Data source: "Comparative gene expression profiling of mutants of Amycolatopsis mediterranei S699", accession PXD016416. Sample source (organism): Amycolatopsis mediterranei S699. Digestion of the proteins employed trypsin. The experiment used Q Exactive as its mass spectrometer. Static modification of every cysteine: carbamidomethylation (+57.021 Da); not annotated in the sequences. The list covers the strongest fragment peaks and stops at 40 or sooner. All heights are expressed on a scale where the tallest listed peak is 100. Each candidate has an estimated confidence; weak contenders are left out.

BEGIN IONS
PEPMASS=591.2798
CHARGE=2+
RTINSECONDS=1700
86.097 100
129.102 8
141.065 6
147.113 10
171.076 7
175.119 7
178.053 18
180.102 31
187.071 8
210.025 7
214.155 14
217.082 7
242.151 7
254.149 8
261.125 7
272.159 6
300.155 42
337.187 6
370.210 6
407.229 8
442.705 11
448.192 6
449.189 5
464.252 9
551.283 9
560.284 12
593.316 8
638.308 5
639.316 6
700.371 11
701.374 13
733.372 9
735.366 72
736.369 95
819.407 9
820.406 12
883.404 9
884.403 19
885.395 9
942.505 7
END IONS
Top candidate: ADIM[Oxidation]PSSGPYK
Posterior probability: 99%
PTMs: oxidation on M4 | Chemical formula: C51H80N12O18S | Calculated monoisotopic mass: 1180.5434 Da | Cleavages seen: 8 of 10 | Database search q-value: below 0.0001 | Protein match: Dipeptide/oligopeptide ABC transporter periplasmic protein (RAM_41245, A0A9R0P5V1) | Location: 248-258 | Protein's organism: Amycolatopsis mediterranei | Measured neutral mass: 1180.545 Da | Order not shown by the fragments: A1-D2, P9-Y10
Peak annotations: 86.097 = immonium L/I; 129.102 = y1-H2O; 147.113 = y1; 187.071 = b2; 261.125 = internal IM[Oxidation]; 272.159 = a3; 300.155 = b3; 407.229 = y3; 464.252 = y4; 551.283 = y5; 638.308 = y6; 735.366 = y7